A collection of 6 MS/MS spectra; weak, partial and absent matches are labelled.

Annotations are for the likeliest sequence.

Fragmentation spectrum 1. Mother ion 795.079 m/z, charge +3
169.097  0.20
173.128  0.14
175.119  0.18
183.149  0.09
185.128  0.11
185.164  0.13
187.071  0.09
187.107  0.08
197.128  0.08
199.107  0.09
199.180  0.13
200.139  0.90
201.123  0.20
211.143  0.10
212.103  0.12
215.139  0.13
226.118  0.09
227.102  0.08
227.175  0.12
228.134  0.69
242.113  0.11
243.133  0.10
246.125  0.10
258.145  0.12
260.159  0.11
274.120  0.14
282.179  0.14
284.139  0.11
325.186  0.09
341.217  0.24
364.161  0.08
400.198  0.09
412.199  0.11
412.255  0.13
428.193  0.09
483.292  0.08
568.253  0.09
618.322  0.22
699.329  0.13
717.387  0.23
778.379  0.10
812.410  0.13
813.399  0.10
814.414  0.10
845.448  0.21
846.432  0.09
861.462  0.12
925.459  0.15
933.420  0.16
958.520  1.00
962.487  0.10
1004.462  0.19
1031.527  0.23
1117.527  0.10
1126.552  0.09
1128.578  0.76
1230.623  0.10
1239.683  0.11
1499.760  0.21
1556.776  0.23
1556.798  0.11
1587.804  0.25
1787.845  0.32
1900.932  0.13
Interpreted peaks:
364.161,y3 +GC(+57.02)K
568.253,y5 +GF
933.420,y8 +HEV
1004.462,y9 +A
1230.623,y11 +LL
1499.760,y14 +PTA
1556.798,y15 +G
814.414,y16++ +A
1787.845,y17 +C(+57.02)
1900.932,y18 +I
228.134,b2 +(+57.02)-GL
341.217,b3 +I
412.255,b4 +A
483.292,b5 +A
200.139,a2
226.118,AGP internal
Best candidate: (+57.02)-GLIAAIC(+57.02)AGPTALLAHEVGFGC(+57.02)K - medium

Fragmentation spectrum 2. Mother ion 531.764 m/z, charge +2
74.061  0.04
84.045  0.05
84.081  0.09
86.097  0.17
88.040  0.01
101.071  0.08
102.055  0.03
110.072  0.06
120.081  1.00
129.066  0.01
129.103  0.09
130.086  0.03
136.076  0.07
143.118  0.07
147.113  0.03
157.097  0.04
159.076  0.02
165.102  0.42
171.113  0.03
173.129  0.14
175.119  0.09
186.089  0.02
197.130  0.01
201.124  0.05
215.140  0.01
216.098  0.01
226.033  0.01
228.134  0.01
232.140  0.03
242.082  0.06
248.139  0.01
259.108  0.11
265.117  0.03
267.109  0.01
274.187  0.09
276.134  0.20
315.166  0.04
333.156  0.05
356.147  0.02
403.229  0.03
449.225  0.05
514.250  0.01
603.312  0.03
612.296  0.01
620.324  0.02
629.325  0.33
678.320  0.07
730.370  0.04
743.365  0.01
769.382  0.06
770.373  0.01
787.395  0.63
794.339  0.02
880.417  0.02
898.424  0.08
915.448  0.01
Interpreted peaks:
175.119,y1 +R
274.187,y2 +V
403.229,y3 +E
629.325,y5 +PE
315.166,y5++
730.370,y6 +T
787.395,y7 +G
915.448,y8 +Q
276.134,b2 +FQ
333.156,b3 +G
612.296,y5-NH3
769.382,y7-H2O
770.373,y7-NH3
898.424,y8-NH3
449.225,y8-H2O++
259.108,b2-NH3
248.139,a2
159.076,GT internal
356.147,PEE internal
74.061,imm T
84.045,imm E-H2O
101.071,imm Q
102.055,imm E
120.081,imm F
Best candidate: FQGTPEEVR - high
Calculated monoisotopic mass: 1061.5142 Da
From protein: Pancreatic triacylglycerol lipase (Pnlip, Q6P8U6)
Termini: one end was not made by the enzyme

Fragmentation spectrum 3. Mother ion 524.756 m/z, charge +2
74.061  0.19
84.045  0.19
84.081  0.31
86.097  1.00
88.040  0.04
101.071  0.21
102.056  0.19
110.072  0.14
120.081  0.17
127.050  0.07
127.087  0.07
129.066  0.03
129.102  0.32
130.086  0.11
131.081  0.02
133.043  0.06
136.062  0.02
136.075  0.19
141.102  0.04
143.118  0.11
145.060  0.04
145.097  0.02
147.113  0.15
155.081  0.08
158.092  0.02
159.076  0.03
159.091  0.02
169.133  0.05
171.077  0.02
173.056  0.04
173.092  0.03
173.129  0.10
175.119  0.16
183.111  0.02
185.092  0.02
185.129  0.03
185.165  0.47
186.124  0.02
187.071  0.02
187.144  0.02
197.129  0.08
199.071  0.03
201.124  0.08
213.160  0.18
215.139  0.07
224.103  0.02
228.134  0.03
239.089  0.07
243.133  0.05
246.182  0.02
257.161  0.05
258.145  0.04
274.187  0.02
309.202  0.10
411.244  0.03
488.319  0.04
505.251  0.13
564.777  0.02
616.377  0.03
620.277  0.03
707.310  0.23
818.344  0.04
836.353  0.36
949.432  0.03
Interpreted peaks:
175.119,y1 +R
505.251,y4 +GSW
620.277,y5 +N(+0.98)
707.310,y6 +S
836.353,y7 +E
949.432,y8 +L
213.160,b2 +VL
158.092,y1-NH3
818.344,y7-H2O
185.165,a2
127.050,GS-H2O internal
145.060,GS internal
173.056,N(+0.98)G internal
215.139,LE-CO internal
243.133,LE internal
84.045,imm E-H2O
86.097,imm L/I
102.056,imm E
159.091,imm W
Best candidate: VLESN(+0.98)GSWR - high
Calculated monoisotopic mass: 1047.4985 Da
From protein: Synaptotagmin-like protein 4 (Sytl4, Q9R0Q1)

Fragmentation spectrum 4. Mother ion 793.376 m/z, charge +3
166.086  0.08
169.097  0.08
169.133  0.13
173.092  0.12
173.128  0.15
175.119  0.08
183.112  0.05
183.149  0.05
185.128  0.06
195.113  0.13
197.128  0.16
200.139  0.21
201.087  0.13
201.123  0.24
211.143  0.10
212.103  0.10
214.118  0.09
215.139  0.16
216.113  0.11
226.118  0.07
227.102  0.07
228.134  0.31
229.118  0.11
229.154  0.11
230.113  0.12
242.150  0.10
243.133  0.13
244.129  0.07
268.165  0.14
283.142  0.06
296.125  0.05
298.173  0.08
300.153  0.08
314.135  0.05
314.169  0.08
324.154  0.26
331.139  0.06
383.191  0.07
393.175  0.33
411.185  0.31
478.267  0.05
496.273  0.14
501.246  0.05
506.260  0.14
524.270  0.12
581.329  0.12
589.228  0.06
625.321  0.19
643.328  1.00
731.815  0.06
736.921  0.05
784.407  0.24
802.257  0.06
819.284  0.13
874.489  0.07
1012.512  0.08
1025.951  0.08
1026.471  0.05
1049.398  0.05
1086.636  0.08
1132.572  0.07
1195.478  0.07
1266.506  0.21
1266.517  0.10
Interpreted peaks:
643.328,y6
214.118,b2 +VN
819.284,b7
1195.478,b10 +FTQ
1266.506,b11 +A
215.139,y2-H2O
625.321,y6-H2O
802.257,b7-NH3
1049.398,b9-H2O
226.118,TAA-H2O internal
244.129,TAA internal
296.125,PES-H2O internal
314.135,PES internal
324.154,PPE internal
411.185,PPES internal
524.270,PPESL internal
Best candidate: VNC(+57.02)SDNEFTQALTAAIPPESLT - low

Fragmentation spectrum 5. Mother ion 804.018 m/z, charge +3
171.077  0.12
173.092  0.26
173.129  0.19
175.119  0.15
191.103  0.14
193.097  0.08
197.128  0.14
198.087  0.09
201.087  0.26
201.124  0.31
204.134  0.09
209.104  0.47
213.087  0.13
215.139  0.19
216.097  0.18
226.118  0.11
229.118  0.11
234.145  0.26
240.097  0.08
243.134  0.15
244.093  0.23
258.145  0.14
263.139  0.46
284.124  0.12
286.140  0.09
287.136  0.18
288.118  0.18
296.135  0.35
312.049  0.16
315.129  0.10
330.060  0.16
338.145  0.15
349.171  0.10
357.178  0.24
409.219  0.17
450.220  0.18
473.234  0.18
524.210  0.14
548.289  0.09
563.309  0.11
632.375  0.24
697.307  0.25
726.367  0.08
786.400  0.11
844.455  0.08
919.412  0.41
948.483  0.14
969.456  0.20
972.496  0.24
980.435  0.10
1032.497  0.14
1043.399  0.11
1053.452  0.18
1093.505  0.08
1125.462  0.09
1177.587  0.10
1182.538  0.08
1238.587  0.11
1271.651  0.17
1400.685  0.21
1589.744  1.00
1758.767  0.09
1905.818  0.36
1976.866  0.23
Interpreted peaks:
191.103,y2 +TA
296.135,b3 +SAH
409.219,b4 +L
697.307,b6 +C(+57.02)Q
980.435,b9 +PEG
1093.505,b10 +I
1905.818,b17
1976.866,b18 +A
1053.452,b19++ +E
173.092,y2-H2O
287.136,y3-H2O
288.118,y3-NH3
1758.767,b16-H2O
284.124,PEG internal
315.129,AEN internal
Best candidate: SAHLC(+57.02)QPEGIHIC(+57.02)DGTEAENTA - fairly high
Calculated monoisotopic mass: 2409.0325 Da
From protein: Phosphoenolpyruvate carboxykinase [GTP], mitochondrial (Pck2, Q8BH04)
Termini: one end was not made by the enzyme

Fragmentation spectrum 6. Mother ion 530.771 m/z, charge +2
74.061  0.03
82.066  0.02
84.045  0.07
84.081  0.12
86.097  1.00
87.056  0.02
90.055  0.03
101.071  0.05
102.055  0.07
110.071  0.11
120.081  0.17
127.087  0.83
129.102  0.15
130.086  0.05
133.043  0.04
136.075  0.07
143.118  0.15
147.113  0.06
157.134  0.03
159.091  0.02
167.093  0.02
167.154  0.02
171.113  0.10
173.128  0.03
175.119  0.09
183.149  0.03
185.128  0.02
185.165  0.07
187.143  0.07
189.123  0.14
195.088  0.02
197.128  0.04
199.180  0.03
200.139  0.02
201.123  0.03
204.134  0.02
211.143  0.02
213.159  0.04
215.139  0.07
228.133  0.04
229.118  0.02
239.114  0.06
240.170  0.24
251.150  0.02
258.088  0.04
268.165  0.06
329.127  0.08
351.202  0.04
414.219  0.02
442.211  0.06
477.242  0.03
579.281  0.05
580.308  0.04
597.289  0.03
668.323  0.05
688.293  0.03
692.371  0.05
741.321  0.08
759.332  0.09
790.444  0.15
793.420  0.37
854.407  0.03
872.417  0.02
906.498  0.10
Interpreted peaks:
90.055,y1 +A
189.123,y2 +V
215.139,b2 +LT
688.293,b6
759.332,b7 +A
872.417,b8 +L
171.113,y2-H2O
197.128,b2-H2O
741.321,b7-H2O
854.407,b8-H2O
187.143,a2
329.127,PC(+57.02)A internal
442.211,PC(+57.02)AL internal
74.061,imm T
84.045,imm E-H2O
86.097,imm L/I
102.055,imm E
133.043,imm C(cam)
Best candidate: LTESPC(+57.02)ALVA - medium

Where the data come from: Sample organism: Mus musculus. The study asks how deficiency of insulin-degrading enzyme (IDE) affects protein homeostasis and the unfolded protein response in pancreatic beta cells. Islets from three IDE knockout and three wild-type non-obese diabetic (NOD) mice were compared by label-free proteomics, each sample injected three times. Proteins were digested with trypsin. MS/MS acquired on timsTOF. Fragment peaks have been charge-reduced to 1+ wherever their charge could be determined.